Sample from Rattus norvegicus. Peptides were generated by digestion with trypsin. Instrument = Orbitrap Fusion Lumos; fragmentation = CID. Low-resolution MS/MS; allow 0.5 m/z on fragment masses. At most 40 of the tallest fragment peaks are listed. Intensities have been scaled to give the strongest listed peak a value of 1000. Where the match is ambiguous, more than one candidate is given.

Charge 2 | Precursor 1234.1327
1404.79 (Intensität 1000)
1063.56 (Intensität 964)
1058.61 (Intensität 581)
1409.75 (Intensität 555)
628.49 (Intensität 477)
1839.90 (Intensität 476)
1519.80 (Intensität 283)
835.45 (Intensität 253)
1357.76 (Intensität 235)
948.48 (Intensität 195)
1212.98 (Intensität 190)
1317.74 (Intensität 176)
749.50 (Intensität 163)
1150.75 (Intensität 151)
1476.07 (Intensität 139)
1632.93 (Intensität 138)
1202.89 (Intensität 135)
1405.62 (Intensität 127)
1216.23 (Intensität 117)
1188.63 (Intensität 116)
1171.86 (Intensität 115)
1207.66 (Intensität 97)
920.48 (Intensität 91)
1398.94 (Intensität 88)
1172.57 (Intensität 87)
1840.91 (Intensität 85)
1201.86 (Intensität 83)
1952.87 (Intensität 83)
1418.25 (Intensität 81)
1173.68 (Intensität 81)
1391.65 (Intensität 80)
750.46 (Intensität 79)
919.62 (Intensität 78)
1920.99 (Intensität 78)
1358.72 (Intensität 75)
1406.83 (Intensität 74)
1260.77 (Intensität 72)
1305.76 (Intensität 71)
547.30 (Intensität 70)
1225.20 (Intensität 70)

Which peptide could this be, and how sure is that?
(+229.16)-GIFC(+57.02)QIDSGSDLTTDLIVQR [0.99]

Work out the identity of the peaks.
[(1404.79, "y13"), (1063.56, "b7"), (1058.61, "y9"), (1409.75, "b11"), (628.49, "y5"), (1839.90, "b15"), (1519.80, "y14"), (835.45, "b5"), (948.48, "b6"), (1317.74, "y12"), (1150.75, "b8"), (1632.93, "y15"), (1405.62, "y13 M+1"), (1207.66, "b9"), (920.48, "a6"), (1840.91, "b15 M+1"), (1952.87, "b16"), (1173.68, "y10"), (1391.65, "b11-18"), (1920.99, "y17"), (1260.77, "y11"), (547.30, "b3"), (1225.20, "precursor-18^2")]

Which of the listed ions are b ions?
b3, b5, b6, b7, b8, b9, b11, b15 and b16.